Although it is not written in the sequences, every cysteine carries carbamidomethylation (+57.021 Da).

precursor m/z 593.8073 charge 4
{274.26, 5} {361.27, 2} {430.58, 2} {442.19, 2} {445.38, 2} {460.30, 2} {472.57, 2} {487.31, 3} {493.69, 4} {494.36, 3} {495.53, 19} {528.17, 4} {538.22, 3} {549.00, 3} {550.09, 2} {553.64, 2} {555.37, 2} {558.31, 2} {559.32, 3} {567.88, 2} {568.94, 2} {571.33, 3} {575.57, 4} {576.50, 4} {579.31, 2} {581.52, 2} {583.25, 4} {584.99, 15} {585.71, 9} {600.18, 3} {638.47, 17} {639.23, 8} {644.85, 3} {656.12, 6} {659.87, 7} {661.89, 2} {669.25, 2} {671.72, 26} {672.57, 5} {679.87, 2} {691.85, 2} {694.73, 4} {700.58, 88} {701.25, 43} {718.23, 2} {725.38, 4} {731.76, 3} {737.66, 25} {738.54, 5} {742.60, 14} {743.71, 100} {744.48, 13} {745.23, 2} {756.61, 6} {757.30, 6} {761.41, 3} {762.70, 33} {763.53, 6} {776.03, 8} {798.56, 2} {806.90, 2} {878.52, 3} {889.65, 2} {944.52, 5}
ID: SGESVDSVKPVTSITFNHPGVSK - 99%
Modified residues: none
Calculated monoisotopic mass: 2371.2020 Da
Precursor error: -0.8 ppm
Matched intensity: 56%
Stretches of unproven order: D6-V8, P10-H18, P19-K23
What each peak is: 487.31 = y5, 742.60 = y14 2+, 495.53 = y14 3+, 638.47 = y18 3+, 671.72 = y19 3+, 700.58 = y20 3+, 743.71 = y21 3+, 762.70 = y22 3+, 274.26 = b3, 361.27 = b4, 761.41 = b8, 584.99 = b12-H2O 2+ or y11-H2O 2+

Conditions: Derived from Magallana gigas. Experimental condition: material: gill mitochondria; extract: phosphoprotein-enriched mitochondrial proteins. Proteins were subjected to digestion with trypsin. Fragment tolerance: 0.5 m/z.